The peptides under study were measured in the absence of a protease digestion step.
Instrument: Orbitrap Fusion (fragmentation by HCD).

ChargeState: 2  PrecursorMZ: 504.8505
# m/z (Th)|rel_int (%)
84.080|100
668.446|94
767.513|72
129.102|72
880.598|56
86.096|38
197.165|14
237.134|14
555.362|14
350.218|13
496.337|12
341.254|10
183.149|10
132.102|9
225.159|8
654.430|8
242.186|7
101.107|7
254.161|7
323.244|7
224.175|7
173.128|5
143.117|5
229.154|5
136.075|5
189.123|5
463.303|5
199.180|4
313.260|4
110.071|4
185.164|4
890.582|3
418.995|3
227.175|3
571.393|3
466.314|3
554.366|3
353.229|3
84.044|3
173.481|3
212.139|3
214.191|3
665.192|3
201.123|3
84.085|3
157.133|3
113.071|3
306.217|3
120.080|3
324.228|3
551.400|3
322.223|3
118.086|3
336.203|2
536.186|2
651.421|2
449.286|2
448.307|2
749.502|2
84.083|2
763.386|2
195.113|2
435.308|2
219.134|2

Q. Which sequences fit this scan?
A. KLVPRLLGI (very high)

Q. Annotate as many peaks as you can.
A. 84.080 = imm(K-NH3), 668.446 = y6, 767.513 = y7, 880.598 = y8, 86.096 = imm(L/I), 496.337 = parent-NH3++, 341.254 = b3, 132.102 = y1, 225.159 = b2-NH3, 242.186 = b2, 101.107 = a1, 254.161 = int PR, 323.244 = b3-H2O, 224.175 = b2-H2O, 189.123 = y2, 199.180 = int LL-CO, 313.260 = a3, 227.175 = int LL, 571.393 = y5, 466.314 = int LVPR, 554.366 = y5-NH3, 353.229 = int VPR, 214.191 = a2, 324.228 = b3-NH3, 651.421 = y6-NH3